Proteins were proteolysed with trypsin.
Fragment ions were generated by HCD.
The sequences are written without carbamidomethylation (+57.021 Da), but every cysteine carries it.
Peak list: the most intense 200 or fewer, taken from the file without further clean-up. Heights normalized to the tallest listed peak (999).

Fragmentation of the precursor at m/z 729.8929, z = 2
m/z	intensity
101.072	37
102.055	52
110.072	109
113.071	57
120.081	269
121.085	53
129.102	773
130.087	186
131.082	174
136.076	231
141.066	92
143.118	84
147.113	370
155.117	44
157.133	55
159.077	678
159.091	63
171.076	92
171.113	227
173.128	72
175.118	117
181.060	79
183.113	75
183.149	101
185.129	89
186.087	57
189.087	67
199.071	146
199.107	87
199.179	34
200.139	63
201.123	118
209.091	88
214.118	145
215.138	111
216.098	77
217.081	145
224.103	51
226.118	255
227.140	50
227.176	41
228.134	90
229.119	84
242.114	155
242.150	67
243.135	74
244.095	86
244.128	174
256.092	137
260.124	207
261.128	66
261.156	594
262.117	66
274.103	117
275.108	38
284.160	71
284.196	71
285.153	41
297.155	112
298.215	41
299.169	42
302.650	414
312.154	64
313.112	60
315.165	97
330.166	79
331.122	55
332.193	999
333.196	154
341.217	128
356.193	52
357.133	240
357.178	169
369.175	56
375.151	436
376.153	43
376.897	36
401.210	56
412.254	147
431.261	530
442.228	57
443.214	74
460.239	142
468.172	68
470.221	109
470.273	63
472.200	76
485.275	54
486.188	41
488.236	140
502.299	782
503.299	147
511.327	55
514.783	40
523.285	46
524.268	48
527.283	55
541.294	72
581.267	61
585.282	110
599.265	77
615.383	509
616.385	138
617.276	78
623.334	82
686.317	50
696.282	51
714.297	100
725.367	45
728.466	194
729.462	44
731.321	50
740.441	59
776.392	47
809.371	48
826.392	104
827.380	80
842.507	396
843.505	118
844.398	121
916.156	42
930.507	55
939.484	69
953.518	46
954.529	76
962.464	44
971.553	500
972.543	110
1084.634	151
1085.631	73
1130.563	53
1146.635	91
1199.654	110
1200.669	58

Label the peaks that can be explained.
147.113 y1 +K | 261.156 y2 +N | 332.193 y3 +A | 431.261 y4 +V | 502.299 y5 +A | 615.383 y6 +I | 842.507 y8 +NL | 971.553 y9 +E | 1084.634 y10 +L | 1199.654 y11 +D | 159.077 b2 +TG | 260.124 b3 +T | 375.151 b4 +D | 488.236 b5 +L | 617.276 b6 +E | 844.398 b8 +NL | 129.102 y1-H2O | 130.087 y1-NH3 | 244.128 y2-NH3 | 315.165 y3-NH3 | 485.275 y5-NH3 | 954.529 y9-NH3 | 141.066 b2-H2O | 242.114 b3-H2O | 470.221 b5-H2O | 599.265 b6-H2O | 714.297 b7-NH3 | 826.392 b8-H2O | 827.380 b8-NH3 | 939.484 b9-H2O | 131.082 a2 | 460.239 a5 | 143.118 int AV-CO | 157.133 int IA-CO | 171.113 int AV | 185.129 int IA | 186.087 int AN | 189.087 int TD-CO | 199.071 int TD-H2O | 199.179 int LI-CO | 200.139 int NL-CO | 201.123 int DL-CO | 215.138 int LE-CO | 217.081 int TD | 227.176 int LI | 228.134 int NL | 229.119 int DL | 242.150 int AVA | 243.135 int LE | 256.092 int GTD-H2O | 274.103 int GTD | 284.196 int IAV | 285.153 int VAN | 298.215 int LIA | 312.154 int TDL-H2O | 330.166 int TDL | 341.217 int NLI | 356.193 int AVAN | 357.178 int LEN | 412.254 int NLIA | 102.055 imm E | 261.128 b3 iso1 | 275.108 int GTD iso1 | 333.196 y3 iso1 | 376.153 b4 iso1 | 503.299 y5 iso1 | 616.385 y6 iso1 | 843.505 y8 iso1 | 1085.631 y10 iso1

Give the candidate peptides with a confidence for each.
TGTDLENLIAVANK
Estimated probability: 0.99
Competing matches: -

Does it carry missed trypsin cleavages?
There are none.

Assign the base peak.
At m/z 332.193 the ion is y3, which denotes the last 3 residues (ANK), charge 1+.